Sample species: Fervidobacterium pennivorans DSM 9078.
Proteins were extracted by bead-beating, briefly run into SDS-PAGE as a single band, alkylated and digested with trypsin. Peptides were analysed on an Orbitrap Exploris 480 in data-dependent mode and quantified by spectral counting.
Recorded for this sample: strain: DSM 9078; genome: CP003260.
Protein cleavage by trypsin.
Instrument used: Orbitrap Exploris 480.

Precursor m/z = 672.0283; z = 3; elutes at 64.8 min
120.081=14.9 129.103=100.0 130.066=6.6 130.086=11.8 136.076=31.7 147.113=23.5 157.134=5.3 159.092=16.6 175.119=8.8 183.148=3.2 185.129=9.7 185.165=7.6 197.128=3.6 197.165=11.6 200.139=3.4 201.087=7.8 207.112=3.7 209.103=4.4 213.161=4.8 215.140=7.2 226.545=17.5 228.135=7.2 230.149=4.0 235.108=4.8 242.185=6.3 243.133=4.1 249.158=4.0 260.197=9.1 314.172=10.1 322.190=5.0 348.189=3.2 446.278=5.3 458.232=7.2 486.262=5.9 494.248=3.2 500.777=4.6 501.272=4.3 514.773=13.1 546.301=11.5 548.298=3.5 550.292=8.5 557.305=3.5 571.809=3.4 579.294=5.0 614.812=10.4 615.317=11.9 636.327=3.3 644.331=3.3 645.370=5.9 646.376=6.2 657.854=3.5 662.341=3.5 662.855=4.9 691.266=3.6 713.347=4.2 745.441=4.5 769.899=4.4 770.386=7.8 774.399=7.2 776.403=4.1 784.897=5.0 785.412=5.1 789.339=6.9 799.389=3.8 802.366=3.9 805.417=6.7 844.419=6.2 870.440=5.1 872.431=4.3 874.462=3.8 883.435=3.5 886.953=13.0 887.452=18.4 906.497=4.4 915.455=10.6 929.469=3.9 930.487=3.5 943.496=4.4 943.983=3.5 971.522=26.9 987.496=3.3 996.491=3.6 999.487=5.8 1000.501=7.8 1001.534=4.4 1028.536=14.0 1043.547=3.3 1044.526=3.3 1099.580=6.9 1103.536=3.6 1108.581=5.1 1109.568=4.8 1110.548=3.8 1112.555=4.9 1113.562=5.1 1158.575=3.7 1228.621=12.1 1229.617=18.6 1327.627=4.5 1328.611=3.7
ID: KIYALDTTHPEAVEWLK
Confidence in the match: near certain, 99%
Calculated monoisotopic mass: 2013.0571 Da
Explained intensity: 40%
Bond coverage: 11 of 16
Precursor neutral mass: 2013.063 Da
Peak labels: 129.10 = y1-H2O | 130.09 = y1-NH3 | 136.08 = imm(Y) | 147.11 = y1 | 159.09 = imm(W) | 242.19 = b2 | 260.20 = y2 | 446.28 = y3 | 486.26 = y8++ | 557.31 = y4-H2O | 662.34 = b12-NH3++ | 713.35 = y12++ | 769.90 = y13++ | 776.40 = b14-NH3++ | 784.90 = b14++ | 805.42 = y14++ | 874.46 = y7 | 886.95 = y15++ | 887.45 = y15++ M+1 | 906.50 = b8 | 943.50 = y16++ | 971.52 = y8 | 1043.55 = b9 | 1108.58 = y9